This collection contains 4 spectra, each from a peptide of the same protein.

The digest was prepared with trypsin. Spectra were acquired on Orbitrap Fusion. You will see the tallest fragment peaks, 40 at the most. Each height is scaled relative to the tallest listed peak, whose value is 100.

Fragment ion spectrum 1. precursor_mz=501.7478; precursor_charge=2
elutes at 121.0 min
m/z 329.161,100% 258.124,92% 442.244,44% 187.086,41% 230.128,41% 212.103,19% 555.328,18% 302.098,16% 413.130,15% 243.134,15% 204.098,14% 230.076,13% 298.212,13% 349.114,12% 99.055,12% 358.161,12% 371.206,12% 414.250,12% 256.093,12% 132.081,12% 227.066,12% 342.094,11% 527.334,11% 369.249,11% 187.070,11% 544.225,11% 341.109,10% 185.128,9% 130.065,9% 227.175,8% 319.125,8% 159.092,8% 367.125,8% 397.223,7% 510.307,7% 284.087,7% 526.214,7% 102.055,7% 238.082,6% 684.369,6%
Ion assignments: 204.098 = y2; 319.125 = y3; 258.124 = b2; 329.161 = b3; 442.244 = b4; 555.328 = b5; 684.369 = b6; 187.070 = y2-NH3; 302.098 = y3-NH3; 544.225 = y5-NH3; 230.128 = a2; 414.250 = a4; 527.334 = a5; 185.128 = int AL; 227.175 = int LL; 230.076 = int DN; 243.134 = int LE; 298.212 = int ALL; 358.161 = int LED; 371.206 = int WAL; 102.055 = immonium E; 159.092 = immonium W
Sequence: AWALLEDNA (99%)

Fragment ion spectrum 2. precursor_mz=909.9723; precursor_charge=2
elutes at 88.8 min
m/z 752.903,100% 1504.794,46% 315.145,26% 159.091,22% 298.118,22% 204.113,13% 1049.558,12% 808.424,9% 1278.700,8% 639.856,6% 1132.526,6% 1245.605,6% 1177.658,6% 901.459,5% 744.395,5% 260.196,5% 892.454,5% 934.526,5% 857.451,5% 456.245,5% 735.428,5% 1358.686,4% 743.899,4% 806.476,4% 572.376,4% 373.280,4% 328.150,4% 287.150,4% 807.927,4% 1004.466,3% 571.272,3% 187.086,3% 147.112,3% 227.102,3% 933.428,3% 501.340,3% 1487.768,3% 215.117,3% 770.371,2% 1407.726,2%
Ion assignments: 147.112 = y1; 260.196 = y2; 373.280 = y3; 501.340 = y4; 572.376 = y5; 735.428 = y6; 806.476 = y7; 934.526 = y8; 1049.558 = y9; 1177.658 = y10; 1278.700 = y11; 639.856 = y11(2+); 1407.726 = y12; 1504.794 = y13; 752.903 = y13(2+); 315.145 = b2; 770.371 = b6; 1487.768 = y13-NH3; 743.899 = y13-H2O(2+); 744.395 = y13-NH3(2+); 807.927 = y14-H2O(2+); 808.424 = y14-NH3(2+); 298.118 = b2-NH3; 287.150 = a2; 901.459 = precursor-NH3(2+); 227.102 = int PE; 328.150 = int PET; 456.245 = int PETK; 571.272 = int PETKD; 159.091 = immonium W
Sequence: WQPETKDQAYAQLLK (99%)

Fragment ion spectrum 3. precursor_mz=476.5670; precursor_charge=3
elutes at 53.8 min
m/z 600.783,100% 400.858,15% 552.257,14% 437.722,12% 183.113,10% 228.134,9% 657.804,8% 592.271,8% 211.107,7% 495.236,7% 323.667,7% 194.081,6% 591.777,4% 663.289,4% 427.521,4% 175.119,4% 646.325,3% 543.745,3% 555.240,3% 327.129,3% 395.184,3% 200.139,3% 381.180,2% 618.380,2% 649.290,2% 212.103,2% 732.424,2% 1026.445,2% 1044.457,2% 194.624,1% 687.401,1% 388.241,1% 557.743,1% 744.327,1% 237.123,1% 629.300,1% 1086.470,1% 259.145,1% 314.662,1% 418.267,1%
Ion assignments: 175.119 = y1; 388.241 = y3; 194.624 = y3(2+); 259.145 = y4(2+); 646.325 = y5; 323.667 = y5(2+); 381.180 = y6(2+); 437.722 = y7(2+); 495.236 = y8(2+); 552.257 = y9(2+); 600.783 = y10(2+); 400.858 = y10(3+); 657.804 = y11(2+); 228.134 = b2; 629.300 = y5-NH3; 314.662 = y5-H2O(2+); 744.327 = y6-NH3; 1086.470 = y9-NH3; 543.745 = y9-NH3(2+); 591.777 = y10-H2O(2+); 592.271 = y10-NH3(2+); 649.290 = y11-NH3(2+); 211.107 = b2-NH3; 200.139 = a2; 212.103 = int NP; 327.129 = int PND; 555.240 = int PNDLD
Sequence: LNPNDLDEEGRR (99%)

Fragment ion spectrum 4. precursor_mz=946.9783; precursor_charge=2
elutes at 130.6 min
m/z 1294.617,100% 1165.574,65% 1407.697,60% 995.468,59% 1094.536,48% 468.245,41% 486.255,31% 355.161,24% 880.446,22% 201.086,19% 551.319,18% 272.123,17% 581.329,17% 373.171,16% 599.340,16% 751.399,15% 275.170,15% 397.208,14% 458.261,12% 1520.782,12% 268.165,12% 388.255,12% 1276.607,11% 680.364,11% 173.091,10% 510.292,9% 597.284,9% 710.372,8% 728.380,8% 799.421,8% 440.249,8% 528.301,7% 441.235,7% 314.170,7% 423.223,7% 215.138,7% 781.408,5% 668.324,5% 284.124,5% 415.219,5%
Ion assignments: 275.170 = y3; 388.255 = y4; 551.319 = y5; 680.364 = y6; 751.399 = y7; 880.446 = y8; 995.468 = y9; 1094.536 = y10; 1165.574 = y11; 1294.617 = y12; 1407.697 = y13; 1520.782 = y14; 201.086 = b2; 272.123 = b3; 373.171 = b4; 486.255 = b5; 599.340 = b6; 728.380 = b7; 799.421 = b8; 1276.607 = y12-H2O; 355.161 = b4-H2O; 468.245 = b5-H2O; 581.329 = b6-H2O; 710.372 = b7-H2O; 781.408 = b8-H2O; 173.091 = a2; 458.261 = a5; 215.138 = int TL; 314.170 = int IEA; 415.219 = int EATL
Sequence: AEATLIEAVDEAEYLGAK (99%)

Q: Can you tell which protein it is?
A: Sugar phosphate isomerase/epimerase (ABID13_002833, A0A3E2VS48, Enterocloster citroniae).

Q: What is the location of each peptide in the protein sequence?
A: LNPNDLDEEGRR (76-87), AEATLIEAVDEAEYLGAK (89-106), WQPETKDQAYAQLLK (115-129), AWALLEDNA (290-298).

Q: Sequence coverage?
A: 54/298 residues (18%).